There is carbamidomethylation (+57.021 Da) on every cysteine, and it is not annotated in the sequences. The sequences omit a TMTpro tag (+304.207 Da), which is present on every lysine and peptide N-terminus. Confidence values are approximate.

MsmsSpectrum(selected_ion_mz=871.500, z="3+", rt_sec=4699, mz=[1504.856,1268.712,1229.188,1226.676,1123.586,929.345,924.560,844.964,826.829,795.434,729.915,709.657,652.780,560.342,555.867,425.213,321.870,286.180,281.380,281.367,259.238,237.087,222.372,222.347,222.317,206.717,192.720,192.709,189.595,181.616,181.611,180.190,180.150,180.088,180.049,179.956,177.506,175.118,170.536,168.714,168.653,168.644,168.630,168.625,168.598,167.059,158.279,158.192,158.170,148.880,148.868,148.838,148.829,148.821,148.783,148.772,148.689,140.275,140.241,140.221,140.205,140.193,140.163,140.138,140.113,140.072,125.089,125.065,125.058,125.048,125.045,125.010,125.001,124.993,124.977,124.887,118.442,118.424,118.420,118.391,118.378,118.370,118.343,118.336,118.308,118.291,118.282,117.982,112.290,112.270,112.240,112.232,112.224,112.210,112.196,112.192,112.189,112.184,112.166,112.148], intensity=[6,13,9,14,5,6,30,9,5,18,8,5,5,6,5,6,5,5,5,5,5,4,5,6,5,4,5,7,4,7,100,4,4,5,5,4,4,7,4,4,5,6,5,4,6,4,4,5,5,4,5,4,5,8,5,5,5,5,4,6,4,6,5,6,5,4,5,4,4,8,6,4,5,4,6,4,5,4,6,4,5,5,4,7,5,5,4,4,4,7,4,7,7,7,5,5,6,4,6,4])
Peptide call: IMESFKNMVPQQALVIR
P(correct): 0.90
PTMs: only the fixed ones
Calculated monoisotopic mass: 2611.4839 Da
Backbone bonds with an ion: 5 of 16
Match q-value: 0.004
Precursor neutral mass: 2611.478 Da
Interpreted peaks: 175.118 [y1]; 729.915 [b7²⁺]; 795.434 [b8²⁺]; 844.964 [b9²⁺]; 924.560 [y8]; 1268.712 [y11]

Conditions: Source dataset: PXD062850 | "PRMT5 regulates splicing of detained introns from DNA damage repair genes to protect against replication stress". Origin (species): Homo sapiens. Digestion of the proteins employed trypsin. Instrument: Orbitrap Eclipse; fragmentation: HCD.